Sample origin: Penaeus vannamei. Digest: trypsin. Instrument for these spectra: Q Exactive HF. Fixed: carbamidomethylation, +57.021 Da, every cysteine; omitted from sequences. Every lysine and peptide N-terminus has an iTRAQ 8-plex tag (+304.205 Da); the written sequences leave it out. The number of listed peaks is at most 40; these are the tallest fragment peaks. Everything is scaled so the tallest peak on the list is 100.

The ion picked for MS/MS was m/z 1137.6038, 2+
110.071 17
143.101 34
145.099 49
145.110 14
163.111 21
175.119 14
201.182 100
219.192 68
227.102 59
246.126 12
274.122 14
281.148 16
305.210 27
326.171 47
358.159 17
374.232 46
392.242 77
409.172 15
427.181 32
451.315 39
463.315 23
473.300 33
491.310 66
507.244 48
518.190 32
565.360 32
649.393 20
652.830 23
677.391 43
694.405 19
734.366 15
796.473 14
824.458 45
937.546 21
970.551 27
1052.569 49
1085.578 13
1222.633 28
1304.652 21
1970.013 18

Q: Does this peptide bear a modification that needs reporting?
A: No modification to report.

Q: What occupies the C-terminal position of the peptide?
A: K, lysine.

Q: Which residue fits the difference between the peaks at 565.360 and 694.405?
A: The spacing comes out at 129.045. That corresponds to glutamate (E), residue mass 129.043.

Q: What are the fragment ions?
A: {"y1 +K": 451.315, "y2 +N": 565.360, "y3 +E": 694.405, "y5 +YL": 970.551, "y6 +D": 1085.578, "y7 +H": 1222.633, "b1 +S": 392.242, "b2 +V": 491.310, "b3 +W": 677.391, "b4 +F": 824.458, "b5 +L": 937.546, "b6 +D": 1052.569, "b8 +HD": 1304.652, "b8++": 652.830, "b9++ +Y": 734.366, "b2-H2O": 473.300, "a2": 463.315, "a3": 649.393, "Imm-H": 110.071, "intact tag": 305.210}

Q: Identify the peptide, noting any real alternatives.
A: SVWFLDHDYLENK
Probability correct: 0.99
Not ruled out: nothing close

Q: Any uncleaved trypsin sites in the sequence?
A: No, none.